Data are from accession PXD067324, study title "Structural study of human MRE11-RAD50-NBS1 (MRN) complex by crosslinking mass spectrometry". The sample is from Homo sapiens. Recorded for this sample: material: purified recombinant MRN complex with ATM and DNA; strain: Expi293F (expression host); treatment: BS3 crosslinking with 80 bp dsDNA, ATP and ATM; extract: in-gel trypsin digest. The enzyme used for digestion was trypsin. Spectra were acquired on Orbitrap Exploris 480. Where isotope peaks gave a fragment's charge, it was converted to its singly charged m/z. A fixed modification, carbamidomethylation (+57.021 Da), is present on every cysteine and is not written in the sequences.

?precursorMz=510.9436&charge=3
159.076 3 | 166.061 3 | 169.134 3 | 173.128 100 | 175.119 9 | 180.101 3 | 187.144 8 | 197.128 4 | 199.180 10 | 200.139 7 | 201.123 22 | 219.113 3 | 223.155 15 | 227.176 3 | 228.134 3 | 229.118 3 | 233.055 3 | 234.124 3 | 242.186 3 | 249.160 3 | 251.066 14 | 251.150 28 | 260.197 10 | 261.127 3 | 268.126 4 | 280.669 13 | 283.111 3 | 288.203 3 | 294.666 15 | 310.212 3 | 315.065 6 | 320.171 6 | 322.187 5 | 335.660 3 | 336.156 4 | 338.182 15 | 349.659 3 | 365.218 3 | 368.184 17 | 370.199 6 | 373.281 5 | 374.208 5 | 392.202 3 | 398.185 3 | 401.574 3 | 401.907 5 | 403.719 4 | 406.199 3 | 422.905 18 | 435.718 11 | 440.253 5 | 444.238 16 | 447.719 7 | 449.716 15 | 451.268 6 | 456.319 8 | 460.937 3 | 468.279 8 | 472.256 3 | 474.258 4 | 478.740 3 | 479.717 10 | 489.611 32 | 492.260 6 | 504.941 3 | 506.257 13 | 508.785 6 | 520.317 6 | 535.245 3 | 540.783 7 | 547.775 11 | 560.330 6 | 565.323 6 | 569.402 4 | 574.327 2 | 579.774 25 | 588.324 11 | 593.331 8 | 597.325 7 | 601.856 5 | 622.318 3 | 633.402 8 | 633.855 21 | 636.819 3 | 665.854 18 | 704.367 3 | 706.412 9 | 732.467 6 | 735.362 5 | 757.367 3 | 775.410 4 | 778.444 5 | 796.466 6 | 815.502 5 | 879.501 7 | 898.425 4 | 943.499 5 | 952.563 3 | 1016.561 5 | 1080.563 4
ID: SLHLHM[Oxidation]YLM[Oxidation]LLK, probability 99%
Mods: oxidation on M6 and oxidation on M9 | Molecular formula: C70H115N17O17S2 | Mass error: -0.6 ppm | Share of listed intensity explained: 67% | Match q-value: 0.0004 | Source protein: Serine-protein kinase ATM (ATM, Q13315) | Position in protein: 941-952 | Protein's organism: Homo sapiens | Measured neutral mass: 1529.809 Da | Residues whose order the peaks leave open: S1-L2, L11-K12
Labelled peaks: 173.128 a2, 489.611 precursor-CH4SO+++, 251.150 internal LH, 579.774 b9++, 201.123 b2, 633.855 y10-CH4SO++, 665.854 y10++, 368.184 b6++, 444.238 y10+++, 338.182 b3, 449.716 b7++, 294.666 b5++, 223.155 internal LH-CO, 506.257 b8++, 588.324 b5, 260.197 y2, 199.180 internal LL-CO, 187.144 y3++, 456.319 y4-CH4SO, 633.402 y5, 879.501 y7-CH4SO, 597.325 y9++, 540.783 y8++, 320.171 b3-H2O, 508.785 y8-CH4SO++, 451.268 b4, 565.323 y9-CH4SO++, 520.317 y4, 796.466 y6, 732.467 y6-CH4SO, 560.330 a5, 735.362 b6, 374.208 internal LM[Oxidation]L, 1016.561 y8-CH4SO, 943.499 y7, 440.253 y7-CH4SO++, 373.281 y3, 569.402 y5-CH4SO, 898.425 b7, 1080.563 y8, 242.186 y2-H2O, 227.176 internal LL, 472.256 y7++, 504.941 precursor-H2O+++, 261.127 internal LM[Oxidation], 535.245 internal HLHM[Oxidation], 398.185 internal LHM[Oxidation]